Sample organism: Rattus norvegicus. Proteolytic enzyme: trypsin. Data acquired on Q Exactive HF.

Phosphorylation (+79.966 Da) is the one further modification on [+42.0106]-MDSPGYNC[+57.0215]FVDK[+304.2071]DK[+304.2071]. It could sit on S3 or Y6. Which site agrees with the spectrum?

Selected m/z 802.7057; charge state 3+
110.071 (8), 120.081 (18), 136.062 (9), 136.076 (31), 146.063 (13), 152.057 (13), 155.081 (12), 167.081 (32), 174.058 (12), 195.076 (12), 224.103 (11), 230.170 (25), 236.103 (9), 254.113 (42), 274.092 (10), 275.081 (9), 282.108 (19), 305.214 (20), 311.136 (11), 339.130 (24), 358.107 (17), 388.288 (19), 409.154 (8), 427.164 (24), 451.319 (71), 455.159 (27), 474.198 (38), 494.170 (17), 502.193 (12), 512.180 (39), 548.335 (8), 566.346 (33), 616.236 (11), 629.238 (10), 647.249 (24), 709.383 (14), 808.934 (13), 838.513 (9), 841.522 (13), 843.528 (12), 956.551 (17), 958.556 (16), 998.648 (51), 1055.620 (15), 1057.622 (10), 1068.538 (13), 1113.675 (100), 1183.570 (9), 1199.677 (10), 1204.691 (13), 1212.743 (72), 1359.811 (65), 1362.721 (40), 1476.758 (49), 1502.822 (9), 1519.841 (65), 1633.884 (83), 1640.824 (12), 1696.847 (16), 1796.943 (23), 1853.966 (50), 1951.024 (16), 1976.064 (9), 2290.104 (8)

y9 at 1796.943, y10 at 1853.966 and y11 at 1951.024 can be explained by S3 but not by Y6. The modified residue is S3: [+42.0106]-MDS[+79.9663]PGYNC[+57.0215]FVDK[+304.2071]DK[+304.2071].

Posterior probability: 99%
Annotation:
F immonium: 120.081
Y immonium: 136.076
a1: 146.063
int(PG): 155.081
b1: 174.058
int(NC[+57.0215]): 275.081
cleaved tag: 305.214
b3-H3PO4: 358.107
y1: 451.319
b4-H3PO4: 455.159
b5-H3PO4: 512.180
y2-H2O: 548.335
y2: 566.346
y8-NH3++: 808.934
y3: 998.648
y4: 1113.675
y5: 1212.743
y6: 1359.811
y7-NH3: 1502.822
y7: 1519.841
y8: 1633.884
y9: 1796.943
y10: 1853.966
y11: 1951.024